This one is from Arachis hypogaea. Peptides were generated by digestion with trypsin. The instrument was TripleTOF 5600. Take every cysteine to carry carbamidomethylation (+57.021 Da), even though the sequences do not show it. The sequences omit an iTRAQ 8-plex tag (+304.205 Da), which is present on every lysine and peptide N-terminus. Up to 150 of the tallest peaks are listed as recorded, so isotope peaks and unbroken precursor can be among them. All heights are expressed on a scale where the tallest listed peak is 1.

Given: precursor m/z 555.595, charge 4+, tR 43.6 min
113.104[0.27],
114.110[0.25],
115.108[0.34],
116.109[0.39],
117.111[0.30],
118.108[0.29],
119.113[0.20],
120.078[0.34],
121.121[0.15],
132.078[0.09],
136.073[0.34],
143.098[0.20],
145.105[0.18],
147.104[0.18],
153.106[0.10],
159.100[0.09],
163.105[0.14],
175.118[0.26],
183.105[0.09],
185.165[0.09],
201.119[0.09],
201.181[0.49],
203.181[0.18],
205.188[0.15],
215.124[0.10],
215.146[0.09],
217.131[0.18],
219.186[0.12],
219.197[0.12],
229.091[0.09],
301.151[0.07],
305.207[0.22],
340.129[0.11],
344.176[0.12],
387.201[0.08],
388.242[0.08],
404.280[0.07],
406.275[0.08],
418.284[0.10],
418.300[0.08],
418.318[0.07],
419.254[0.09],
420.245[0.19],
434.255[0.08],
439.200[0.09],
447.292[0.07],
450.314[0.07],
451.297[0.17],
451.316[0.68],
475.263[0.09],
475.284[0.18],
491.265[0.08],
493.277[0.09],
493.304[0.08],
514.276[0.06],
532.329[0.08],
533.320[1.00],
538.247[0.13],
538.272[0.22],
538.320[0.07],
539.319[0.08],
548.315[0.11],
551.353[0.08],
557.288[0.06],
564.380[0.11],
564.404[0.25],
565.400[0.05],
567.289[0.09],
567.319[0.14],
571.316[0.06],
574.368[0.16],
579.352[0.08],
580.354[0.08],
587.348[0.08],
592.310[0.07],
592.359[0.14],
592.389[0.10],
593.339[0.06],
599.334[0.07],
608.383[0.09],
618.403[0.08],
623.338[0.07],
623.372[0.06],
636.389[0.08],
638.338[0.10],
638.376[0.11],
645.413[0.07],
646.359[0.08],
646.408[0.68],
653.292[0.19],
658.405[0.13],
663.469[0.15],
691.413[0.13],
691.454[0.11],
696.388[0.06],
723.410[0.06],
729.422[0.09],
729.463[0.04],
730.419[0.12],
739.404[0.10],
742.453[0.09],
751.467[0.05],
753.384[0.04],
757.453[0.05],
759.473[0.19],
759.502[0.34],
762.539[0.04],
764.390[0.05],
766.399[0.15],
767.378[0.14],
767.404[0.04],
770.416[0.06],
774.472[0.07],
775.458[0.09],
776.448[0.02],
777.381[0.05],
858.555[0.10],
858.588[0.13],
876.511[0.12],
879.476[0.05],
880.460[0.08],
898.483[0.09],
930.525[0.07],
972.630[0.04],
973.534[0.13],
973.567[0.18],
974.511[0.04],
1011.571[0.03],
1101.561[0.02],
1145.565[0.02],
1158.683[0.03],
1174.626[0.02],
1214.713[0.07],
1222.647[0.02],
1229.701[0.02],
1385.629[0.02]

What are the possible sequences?
LDILVNNAGVSGVVIK
Chance of being right: 99%

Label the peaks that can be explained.
  451.316 y1
  564.404 y2
  663.469 y3
  762.539 y4
  418.300 b1
  533.320 b2
  646.408 b3
  759.502 b4
  858.555 b5
  1214.713 b9
  618.403 a3
  301.151 internal-GVSG
  113.104 reporter
  114.110 reporter
  115.108 reporter
  116.109 reporter
  117.111 reporter
  118.108 reporter
  119.113 reporter
  121.121 reporter